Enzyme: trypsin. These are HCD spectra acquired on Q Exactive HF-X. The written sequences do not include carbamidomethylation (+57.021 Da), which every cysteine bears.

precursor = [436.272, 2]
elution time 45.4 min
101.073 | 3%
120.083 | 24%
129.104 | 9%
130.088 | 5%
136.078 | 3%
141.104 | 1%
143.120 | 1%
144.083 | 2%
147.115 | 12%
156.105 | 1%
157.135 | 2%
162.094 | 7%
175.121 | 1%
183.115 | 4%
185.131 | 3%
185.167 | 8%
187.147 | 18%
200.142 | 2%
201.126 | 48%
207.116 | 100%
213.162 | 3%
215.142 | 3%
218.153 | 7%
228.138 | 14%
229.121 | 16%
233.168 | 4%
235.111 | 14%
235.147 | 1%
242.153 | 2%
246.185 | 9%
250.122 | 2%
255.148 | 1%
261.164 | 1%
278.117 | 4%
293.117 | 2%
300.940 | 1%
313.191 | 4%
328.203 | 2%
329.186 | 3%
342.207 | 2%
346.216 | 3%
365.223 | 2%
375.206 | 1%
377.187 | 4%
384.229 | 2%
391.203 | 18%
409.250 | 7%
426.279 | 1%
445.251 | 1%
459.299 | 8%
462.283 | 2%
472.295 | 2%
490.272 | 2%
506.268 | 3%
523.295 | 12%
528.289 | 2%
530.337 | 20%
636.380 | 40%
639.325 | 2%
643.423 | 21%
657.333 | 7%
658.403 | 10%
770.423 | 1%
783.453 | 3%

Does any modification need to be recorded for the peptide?
No.

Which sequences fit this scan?
#1 DLLALQAK, probability 99%

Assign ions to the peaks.
| m/z | ion |
|---|---|
| 147.115 | y(1)+ |
| 218.153 | y(2)+ |
| 346.216 | y(3)+ |
| 459.299 | y(4)+ |
| 530.337 | y(5)+ |
| 643.423 | y(6)+ |
| 229.121 | b(2)+ |
| 342.207 | b(3)+ |
| 129.104 | y(1)-H2O+ |
| 130.088 | y(1)-NH3+ |
| 200.142 | y(2)-H2O+ |
| 328.203 | y(3)-H2O+ |
| 329.186 | y(3)-NH3+ |
| 636.380 | b(6)-H2O+ |
| 201.126 | a(2)+ |
| 313.191 | internal ALQ |
| 384.229 | internal ALQA |
| 426.279 | internal LALQ |
| 101.073 | immonium Q |

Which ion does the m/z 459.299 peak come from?
The ion at m/z 459.299 is y(4)+, corresponding to the last 4 residues (LQAK), charge 1+.

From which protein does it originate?
Large-conductance mechanosensitive channel (mscL, A0AAW8R5J8, Carnobacterium divergens), residues 126 to 133.

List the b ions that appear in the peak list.
b2 and b3.

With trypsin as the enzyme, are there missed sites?
Zero.